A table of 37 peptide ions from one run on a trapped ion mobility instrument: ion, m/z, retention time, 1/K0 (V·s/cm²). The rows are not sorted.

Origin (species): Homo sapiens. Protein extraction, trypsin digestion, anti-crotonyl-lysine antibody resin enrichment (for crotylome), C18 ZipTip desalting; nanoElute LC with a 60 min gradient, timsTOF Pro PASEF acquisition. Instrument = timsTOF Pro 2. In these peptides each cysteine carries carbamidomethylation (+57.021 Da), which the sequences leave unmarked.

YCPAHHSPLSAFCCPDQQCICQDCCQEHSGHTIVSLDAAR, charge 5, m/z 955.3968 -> 1/K0 1.048, RT 36.9 min
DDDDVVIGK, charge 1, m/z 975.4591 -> 1/K0 1.145, RT 14.4 min
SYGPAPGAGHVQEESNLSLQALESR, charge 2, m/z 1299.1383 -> 1/K0 1.327, RT 41.5 min
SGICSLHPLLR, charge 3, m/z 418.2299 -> 1/K0 0.786, RT 27.9 min
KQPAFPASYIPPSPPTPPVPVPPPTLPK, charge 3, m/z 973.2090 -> 1/K0 1.012, RT 68.9 min
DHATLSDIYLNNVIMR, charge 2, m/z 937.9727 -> 1/K0 1.139, RT 59.4 min
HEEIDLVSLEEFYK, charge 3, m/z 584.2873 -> 1/K0 0.886, RT 64.0 min
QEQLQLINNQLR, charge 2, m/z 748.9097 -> 1/K0 1.021, RT 36.0 min
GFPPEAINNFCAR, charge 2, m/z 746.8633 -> 1/K0 1.016, RT 42.2 min
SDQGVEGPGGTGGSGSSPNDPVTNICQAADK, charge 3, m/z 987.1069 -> 1/K0 1.002, RT 33.2 min
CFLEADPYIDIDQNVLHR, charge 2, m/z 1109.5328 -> 1/K0 1.336, RT 65.2 min
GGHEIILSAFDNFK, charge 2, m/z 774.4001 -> 1/K0 1.074, RT 52.4 min
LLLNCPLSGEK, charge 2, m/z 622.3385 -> 1/K0 0.953, RT 34.3 min
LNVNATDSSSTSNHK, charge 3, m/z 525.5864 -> 1/K0 0.843, RT 5.0 min
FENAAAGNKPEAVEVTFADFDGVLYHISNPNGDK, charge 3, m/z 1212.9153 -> 1/K0 1.280, RT 77.1 min
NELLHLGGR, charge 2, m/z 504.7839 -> 1/K0 0.860, RT 17.1 min
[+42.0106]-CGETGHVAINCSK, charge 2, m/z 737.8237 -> 1/K0 1.047, RT 10.4 min
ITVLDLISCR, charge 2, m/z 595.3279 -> 1/K0 0.907, RT 68.1 min
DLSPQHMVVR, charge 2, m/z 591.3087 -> 1/K0 0.934, RT 18.7 min
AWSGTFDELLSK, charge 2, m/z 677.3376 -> 1/K0 0.979, RT 57.2 min
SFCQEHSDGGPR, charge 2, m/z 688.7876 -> 1/K0 0.946, RT 0.3 min
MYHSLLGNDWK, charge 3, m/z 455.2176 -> 1/K0 0.777, RT 29.5 min
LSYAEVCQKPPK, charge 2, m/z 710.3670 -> 1/K0 1.045, RT 11.5 min
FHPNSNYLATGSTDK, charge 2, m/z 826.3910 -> 1/K0 1.073, RT 12.7 min
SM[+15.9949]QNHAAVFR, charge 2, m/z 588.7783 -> 1/K0 0.904, RT 0.6 min
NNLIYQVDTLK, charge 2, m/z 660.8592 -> 1/K0 0.987, RT 40.9 min
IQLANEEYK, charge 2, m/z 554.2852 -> 1/K0 0.921, RT 15.2 min
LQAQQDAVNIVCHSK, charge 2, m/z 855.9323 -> 1/K0 1.150, RT 20.7 min
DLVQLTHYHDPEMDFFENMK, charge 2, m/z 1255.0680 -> 1/K0 1.320, RT 69.6 min
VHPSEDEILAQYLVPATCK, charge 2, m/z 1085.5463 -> 1/K0 1.246, RT 55.5 min
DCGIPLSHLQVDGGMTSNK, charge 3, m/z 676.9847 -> 1/K0 0.871, RT 42.3 min
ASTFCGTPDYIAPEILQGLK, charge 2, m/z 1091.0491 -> 1/K0 1.183, RT 75.4 min
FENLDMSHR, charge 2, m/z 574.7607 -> 1/K0 0.901, RT 11.5 min
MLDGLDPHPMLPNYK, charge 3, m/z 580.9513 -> 1/K0 0.873, RT 47.8 min
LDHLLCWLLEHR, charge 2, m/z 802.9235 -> 1/K0 1.089, RT 60.8 min
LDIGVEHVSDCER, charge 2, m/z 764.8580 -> 1/K0 1.045, RT 23.6 min
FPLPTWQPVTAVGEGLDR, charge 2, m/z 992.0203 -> 1/K0 1.183, RT 76.2 min